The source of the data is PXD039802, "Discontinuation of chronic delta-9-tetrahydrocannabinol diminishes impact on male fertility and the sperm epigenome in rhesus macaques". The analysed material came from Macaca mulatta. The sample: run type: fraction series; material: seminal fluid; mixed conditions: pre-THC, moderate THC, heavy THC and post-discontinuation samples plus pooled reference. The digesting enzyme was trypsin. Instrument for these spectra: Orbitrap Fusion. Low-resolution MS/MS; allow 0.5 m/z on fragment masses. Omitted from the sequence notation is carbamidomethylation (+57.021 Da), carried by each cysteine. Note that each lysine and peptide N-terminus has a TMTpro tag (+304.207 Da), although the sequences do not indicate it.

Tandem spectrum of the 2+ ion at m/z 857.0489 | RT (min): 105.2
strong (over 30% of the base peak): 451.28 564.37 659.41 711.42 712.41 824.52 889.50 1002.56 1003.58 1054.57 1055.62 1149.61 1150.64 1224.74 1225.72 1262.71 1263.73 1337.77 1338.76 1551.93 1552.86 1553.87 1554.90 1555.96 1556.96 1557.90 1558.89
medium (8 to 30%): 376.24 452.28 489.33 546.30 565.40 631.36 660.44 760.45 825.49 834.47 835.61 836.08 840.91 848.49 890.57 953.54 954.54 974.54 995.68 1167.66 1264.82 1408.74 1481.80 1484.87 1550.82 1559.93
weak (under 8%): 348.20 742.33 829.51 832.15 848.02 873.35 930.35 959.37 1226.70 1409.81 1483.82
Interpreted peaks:
348.20  a(1)
376.24  b(1)
451.28  y(1)
452.28  y(1)+i
489.33  b(2)
546.30  b(3)
564.37  y(2)
565.40  y(2)+i
631.36  a(4)
659.41  b(4)
660.44  b(4)+i
711.42  y(3)
712.41  y(3)+i
742.33  b(5)-18
760.45  b(5)
824.52  y(4)
825.49  y(4)+i
848.02  precursor-18^2
889.50  b(6)
890.57  b(6)+i
953.54  y(5)
974.54  a(7)
1002.56  b(7)
1003.58  b(7)+i
1054.57  y(6)
1055.62  y(6)+i
1149.61  b(8)
1150.64  b(8)+i
1167.66  y(7)
1224.74  y(8)
1225.72  y(8)+i
1262.71  b(9)
1263.73  b(9)+i
1337.77  y(9)
1338.76  y(9)+i
First choice: ALGITEIFIK, 0.99
Modified residues: only the fixed ones; Calculated mass: 1712.0733 Da; Error: +5.8 ppm; Matched intensity: 70%; Cleavages seen: 9 of 9; Observed mass: 1712.083 Da; Order not fixed by the main ion series: none